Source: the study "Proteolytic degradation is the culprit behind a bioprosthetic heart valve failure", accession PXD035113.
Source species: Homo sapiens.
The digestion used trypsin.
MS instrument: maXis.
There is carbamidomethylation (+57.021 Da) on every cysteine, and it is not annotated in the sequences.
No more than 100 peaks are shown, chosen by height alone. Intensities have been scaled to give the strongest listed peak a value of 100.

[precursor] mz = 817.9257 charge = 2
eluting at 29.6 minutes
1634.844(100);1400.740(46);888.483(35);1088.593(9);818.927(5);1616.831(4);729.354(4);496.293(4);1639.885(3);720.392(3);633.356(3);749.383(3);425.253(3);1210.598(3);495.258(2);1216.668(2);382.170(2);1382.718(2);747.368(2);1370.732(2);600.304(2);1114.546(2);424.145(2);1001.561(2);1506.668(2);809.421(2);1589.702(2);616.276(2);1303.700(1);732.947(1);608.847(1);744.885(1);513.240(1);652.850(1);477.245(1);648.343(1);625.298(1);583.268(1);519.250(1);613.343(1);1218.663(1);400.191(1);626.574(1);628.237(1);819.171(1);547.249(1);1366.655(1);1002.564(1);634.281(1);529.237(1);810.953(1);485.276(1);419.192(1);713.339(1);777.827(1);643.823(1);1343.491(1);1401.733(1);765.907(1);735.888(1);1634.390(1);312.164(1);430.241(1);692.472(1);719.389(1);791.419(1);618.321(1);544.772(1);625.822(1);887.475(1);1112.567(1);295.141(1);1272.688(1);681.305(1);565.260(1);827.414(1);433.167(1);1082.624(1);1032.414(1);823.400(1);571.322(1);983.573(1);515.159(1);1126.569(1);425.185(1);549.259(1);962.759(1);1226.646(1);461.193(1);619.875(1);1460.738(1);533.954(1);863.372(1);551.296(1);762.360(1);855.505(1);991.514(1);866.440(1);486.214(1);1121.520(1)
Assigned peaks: y4 496.29, y5 +H 633.36, y6 +S 720.39, y7 +A 791.42, y8 +P 888.48, y9 +L 1001.56, y10 +S 1088.59, y11 +Q 1216.67, y12 +S 1303.70, y13 +P 1400.74, b4 419.19, b5 +Q 547.25, b6 +S 634.28, b7 +L 747.37, b12 1210.60, b14 +HL 1460.74, y9-H2O 983.57, y12-NH3^2 643.82, y13-H2O 1382.72, y14-NH3^2 735.89, b5-H2O 529.24, b6-H2O 616.28, b7-H2O 729.35, b11-H2O 1121.52, p-NH3^2 809.42, p 1634.84, y9 iso1 1002.56, y13 iso1 1401.73
Likeliest peptide: FSPSQSLPASHAHLR (99%)
PTMs: none
Elemental formula: C72H111N23O21
Calculated mass: 1633.8325 Da
Intensity explained: 73%
Bonds covered: 12 of 14
From protein: Alpha-2-macroglobulin (A2M, P01023)
Taxon: Homo sapiens
Stretches of unproven order: F1-S2, H13-L14